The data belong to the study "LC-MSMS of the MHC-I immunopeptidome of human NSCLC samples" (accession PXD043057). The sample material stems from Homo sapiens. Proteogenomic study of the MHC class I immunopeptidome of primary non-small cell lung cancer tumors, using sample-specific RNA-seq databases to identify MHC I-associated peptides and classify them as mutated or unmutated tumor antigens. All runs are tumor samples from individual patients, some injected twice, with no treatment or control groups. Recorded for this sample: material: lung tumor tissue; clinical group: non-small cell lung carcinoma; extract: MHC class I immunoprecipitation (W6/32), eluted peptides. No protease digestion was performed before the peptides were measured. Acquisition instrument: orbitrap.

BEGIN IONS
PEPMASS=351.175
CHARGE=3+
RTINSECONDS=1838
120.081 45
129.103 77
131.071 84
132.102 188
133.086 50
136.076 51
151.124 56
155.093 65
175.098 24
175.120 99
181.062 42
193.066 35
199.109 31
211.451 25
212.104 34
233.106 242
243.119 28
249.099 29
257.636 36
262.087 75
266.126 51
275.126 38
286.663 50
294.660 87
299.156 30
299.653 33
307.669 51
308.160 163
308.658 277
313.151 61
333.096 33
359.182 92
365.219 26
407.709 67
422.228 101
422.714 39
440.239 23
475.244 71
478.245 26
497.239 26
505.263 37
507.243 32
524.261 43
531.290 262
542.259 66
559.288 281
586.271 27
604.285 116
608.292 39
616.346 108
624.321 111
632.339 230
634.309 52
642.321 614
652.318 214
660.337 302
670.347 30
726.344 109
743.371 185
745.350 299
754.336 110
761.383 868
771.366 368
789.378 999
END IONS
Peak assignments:
y1	132.102
b2	266.126
b3	422.228
b4	559.288
b5	660.337
b6	789.378
b2-NH3	249.099
b4-NH3	542.259
b5-H2O	642.321
b6-H2O	771.366
a4	531.290
a5	632.339
a6	761.383
internal RHTE	524.261
Proposed peptides:
* HQRHTEMI (confidence 0.99)
Molecular formula: C43H70N16O13S; Monoisotopic mass: 1050.5029 Da; Share of listed intensity explained: 54%; Backbone bonds with an ion: 6 of 7; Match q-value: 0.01; Neutral mass: 1050.503 Da